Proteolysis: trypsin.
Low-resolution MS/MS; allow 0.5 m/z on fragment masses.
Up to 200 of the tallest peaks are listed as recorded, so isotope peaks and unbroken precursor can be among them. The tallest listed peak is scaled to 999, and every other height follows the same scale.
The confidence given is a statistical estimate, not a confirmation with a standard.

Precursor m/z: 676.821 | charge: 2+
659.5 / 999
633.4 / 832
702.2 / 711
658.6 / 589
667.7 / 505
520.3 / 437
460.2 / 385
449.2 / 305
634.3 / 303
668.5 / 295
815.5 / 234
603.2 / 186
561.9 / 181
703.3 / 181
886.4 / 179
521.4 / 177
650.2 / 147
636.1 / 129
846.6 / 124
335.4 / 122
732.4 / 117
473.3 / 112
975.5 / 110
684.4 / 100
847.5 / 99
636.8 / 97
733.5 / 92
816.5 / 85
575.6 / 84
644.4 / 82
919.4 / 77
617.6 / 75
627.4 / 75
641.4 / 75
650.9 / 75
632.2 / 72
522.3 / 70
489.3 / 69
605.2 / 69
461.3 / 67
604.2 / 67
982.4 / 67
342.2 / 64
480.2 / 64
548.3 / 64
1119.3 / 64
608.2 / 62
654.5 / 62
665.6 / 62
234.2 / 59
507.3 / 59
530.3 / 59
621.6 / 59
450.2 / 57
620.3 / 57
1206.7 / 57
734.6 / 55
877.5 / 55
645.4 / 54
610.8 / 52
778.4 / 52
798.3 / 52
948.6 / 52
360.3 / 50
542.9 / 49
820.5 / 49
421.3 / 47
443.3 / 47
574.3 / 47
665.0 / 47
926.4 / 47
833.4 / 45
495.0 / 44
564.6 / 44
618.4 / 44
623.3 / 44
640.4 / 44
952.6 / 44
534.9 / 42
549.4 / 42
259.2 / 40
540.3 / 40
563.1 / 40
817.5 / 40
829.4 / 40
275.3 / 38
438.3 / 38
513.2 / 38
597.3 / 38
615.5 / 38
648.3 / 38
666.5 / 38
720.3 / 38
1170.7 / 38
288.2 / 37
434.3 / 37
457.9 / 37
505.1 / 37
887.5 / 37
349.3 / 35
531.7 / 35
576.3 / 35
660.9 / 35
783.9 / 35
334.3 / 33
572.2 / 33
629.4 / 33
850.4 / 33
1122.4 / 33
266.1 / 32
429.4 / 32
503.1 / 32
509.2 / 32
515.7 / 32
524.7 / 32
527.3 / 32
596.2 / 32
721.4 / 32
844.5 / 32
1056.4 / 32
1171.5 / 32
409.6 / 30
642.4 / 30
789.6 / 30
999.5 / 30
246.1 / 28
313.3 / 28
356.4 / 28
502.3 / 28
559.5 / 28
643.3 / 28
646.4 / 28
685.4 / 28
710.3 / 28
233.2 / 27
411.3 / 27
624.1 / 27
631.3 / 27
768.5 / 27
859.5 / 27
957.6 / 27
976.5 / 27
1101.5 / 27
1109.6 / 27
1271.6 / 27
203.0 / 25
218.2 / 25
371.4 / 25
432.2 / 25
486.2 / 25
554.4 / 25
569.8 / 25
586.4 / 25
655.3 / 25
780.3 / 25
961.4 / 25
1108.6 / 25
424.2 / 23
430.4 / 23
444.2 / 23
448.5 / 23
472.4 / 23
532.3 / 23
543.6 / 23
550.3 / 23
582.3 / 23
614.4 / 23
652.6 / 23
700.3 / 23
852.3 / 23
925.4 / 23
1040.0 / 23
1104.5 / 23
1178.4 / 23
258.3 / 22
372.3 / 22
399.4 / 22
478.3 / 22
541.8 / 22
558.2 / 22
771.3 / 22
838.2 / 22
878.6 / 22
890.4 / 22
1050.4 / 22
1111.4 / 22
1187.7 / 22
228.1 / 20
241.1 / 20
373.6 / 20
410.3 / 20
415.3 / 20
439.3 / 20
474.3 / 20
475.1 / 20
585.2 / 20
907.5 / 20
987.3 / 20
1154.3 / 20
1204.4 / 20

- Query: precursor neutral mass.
  The neutral mass is 1351.627 Da, from (m/z − 1.00728) × 2.

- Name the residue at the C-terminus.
  That is lysine (K).

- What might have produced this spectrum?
  ETM[Oxidation]ENVLANTSK, probability 99%

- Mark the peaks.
  633.4 (y6) | 702.2 (b6-H2O) | 667.7 (prec-H2O++) | 520.3 (y5) | 449.2 (y4) | 634.3 (y6 13C) | 815.5 (b7-H2O) | 603.2 (b5-H2O) | 561.9 (y10++) | 703.3 (b6-H2O 13C) | 886.4 (b8-H2O) | 521.4 (y5 13C) | 846.6 (y8) | 335.4 (y3) | 732.4 (y7) | 975.5 (y9) | 816.5 (b7-H2O 13C) | 234.2 (y2) | 450.2 (y4 13C) | 833.4 (b7) | 720.3 (b6) | 887.5 (b8-H2O 13C) | 976.5 (y9 13C) | 1101.5 (b10-H2O) | 1104.5 (y10-H2O)

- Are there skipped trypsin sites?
  No missed cleavages.